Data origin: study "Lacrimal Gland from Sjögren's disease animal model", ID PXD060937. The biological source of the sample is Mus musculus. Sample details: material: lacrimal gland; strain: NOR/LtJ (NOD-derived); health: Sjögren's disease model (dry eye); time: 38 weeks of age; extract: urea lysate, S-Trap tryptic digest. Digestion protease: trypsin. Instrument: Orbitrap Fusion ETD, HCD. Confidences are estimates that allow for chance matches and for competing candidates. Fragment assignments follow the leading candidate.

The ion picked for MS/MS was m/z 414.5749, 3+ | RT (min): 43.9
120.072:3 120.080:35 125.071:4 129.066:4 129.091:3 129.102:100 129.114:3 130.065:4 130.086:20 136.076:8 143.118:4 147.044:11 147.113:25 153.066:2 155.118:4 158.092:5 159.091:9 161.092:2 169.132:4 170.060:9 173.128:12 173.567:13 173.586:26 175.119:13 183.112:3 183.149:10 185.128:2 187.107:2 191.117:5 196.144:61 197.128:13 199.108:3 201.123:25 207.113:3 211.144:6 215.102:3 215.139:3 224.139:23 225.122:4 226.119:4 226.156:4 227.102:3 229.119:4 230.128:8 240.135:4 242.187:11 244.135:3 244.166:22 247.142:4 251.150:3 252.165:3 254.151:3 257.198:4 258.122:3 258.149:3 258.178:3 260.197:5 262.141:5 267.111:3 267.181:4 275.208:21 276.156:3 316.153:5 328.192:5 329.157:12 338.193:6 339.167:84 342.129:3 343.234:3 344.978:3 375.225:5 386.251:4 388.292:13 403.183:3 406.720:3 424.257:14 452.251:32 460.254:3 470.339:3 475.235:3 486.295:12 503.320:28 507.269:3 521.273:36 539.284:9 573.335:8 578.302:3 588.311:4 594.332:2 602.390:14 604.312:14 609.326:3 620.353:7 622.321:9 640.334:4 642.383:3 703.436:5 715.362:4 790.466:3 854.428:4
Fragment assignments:
  147.11 y1
  275.21 y2
  388.29 y3
  503.32 y4
  252.17 y4++
  602.39 y5
  703.44 y6
  790.47 y7
  339.17 b3
  452.25 b4
  539.28 b5
  640.33 b6
  854.43 b8
  129.10 y1-H2O
  130.09 y1-NH3
  257.20 y2-H2O
  486.30 y4-NH3
  224.14 b2-H2O
  225.12 b2-NH3
  521.27 b5-H2O
  622.32 b6-H2O
  424.26 a4
  316.15 int(TVD)
  403.18 int(STVD)
Suggested sequence: QID(-18.01)LSTVDLKK [more likely than not, 75%]; or QIDLS(-18.01)TVDLKK [less likely, 10%]
Taxon: Mus musculus